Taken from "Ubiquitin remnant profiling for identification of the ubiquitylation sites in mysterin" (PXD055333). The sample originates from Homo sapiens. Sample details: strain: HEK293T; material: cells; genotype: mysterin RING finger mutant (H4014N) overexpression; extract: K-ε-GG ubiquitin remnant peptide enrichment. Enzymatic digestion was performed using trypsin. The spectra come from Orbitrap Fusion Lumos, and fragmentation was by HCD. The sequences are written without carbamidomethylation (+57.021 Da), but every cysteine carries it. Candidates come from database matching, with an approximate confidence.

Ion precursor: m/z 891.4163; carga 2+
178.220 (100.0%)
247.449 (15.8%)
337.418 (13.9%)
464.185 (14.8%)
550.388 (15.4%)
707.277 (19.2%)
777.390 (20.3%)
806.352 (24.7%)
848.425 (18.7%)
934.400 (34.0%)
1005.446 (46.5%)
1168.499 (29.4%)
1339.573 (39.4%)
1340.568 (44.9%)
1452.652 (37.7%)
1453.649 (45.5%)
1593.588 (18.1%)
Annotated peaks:
- 464.185: y3 +CER
- 707.277: y5 +QD
- 806.352: y6 +V
- 934.400: y8 +GA
- 1005.446: y9 +A
- 1168.499: y10 +Y
- 1339.573: y12 +GN
- 1452.652: y13 +L
- 777.390: b6
- 848.425: b7 +A
- 1340.568: y12 M+1
- 1453.649: y13 M+1
Candidates, best first:
  SK[+114.0429]LGNYAGAVQDCER [high, 99%]
Intensity explained: 70%
Bonds covered: 8 of 14
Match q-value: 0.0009
From protein: Small glutamine-rich tetratricopeptide repeat-containing protein alpha (SGTA, O43765)
Organism: Homo sapiens